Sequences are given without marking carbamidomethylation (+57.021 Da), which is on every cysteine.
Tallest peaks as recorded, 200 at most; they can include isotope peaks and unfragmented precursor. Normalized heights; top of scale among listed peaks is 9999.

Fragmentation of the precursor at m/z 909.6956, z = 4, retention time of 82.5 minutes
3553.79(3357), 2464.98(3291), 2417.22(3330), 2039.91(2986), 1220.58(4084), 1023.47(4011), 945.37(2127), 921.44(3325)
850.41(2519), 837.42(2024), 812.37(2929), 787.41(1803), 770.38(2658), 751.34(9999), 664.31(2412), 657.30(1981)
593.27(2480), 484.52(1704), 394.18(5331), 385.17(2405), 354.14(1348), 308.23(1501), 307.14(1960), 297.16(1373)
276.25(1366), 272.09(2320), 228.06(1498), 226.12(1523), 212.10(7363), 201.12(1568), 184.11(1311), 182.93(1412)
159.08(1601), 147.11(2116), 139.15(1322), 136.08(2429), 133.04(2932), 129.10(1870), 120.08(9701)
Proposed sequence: QGANGVFIFSDCAVIPNPSAEQLADIAVSAAQSCK (probable, 90%)
Elemental formula: C156H247N43O53S2
Monoisotopic mass: 3634.7396 Da
Share of listed intensity explained: 62%
Cleavages seen: 10 of 34
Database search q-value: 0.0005
Protein match: Phosphate acetyltransferase (pta, A0A0B7GS72)
Protein positions: 163-197
Observed mass: 3634.753 Da
Ion assignments: 120.08 = imm(F), 129.10 = y1-H2O+, 133.04 = imm(C(cam)), 147.11 = y1+, 159.08 = int(SA), 184.11 = int(PN-CO), 212.10 = int(PN), 307.14 = y2+, 354.14 = b4-NH3+, 385.17 = int(PSAE), 394.18 = y3+, 593.27 = y5+, 657.30 = b7-NH3+, 664.31 = y6+, 751.34 = y7+, 770.38 = b8-NH3+, 787.41 = b8+, 850.41 = y8+, 921.44 = y9+, 1220.58 = y12+

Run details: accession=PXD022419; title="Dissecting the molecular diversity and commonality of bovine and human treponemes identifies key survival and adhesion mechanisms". Recorded for this sample: material: cell pellet. The proteins were cleaved with trypsin. Run on Q Exactive.